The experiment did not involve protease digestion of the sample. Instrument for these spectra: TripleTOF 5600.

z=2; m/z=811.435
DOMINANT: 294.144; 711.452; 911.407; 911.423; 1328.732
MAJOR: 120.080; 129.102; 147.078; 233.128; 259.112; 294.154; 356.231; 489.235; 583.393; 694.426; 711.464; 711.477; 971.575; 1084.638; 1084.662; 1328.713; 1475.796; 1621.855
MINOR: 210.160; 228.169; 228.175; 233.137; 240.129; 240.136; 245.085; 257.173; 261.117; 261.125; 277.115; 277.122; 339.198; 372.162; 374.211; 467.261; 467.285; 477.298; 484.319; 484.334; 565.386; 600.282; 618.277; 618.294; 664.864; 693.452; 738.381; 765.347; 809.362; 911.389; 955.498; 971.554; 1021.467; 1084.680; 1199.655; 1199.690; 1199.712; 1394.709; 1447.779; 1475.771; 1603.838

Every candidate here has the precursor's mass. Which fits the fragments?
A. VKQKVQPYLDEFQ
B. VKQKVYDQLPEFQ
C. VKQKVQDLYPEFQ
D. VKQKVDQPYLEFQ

Option A.

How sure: confident, 98%
Fragment annotation:
m/z 120.080: imm. F
m/z 147.078: y1
m/z 210.160: b2-H2O
m/z 228.169: b2
m/z 233.128: internal-PY-CO
m/z 261.125: internal-PY
m/z 277.115: y2-NH3
m/z 294.144: y2
m/z 339.198: b3-NH3
m/z 356.231: b3
m/z 374.211: internal-PYL
m/z 484.319: b4
m/z 489.235: internal-PYLD
m/z 565.386: b5-H2O
m/z 583.393: b5
m/z 618.277: internal-PYLDE
m/z 664.864: b11²⁺
m/z 693.452: b6-H2O
m/z 694.426: b6-NH3
m/z 711.452: b6
m/z 765.347: internal-PYLDEF
m/z 911.407: y7
m/z 971.575: b8
m/z 1021.467: y8-H2O
m/z 1084.662: b9
m/z 1199.690: b10
m/z 1328.713: b11
m/z 1394.709: y11
m/z 1475.796: b12
m/z 1621.855: precursor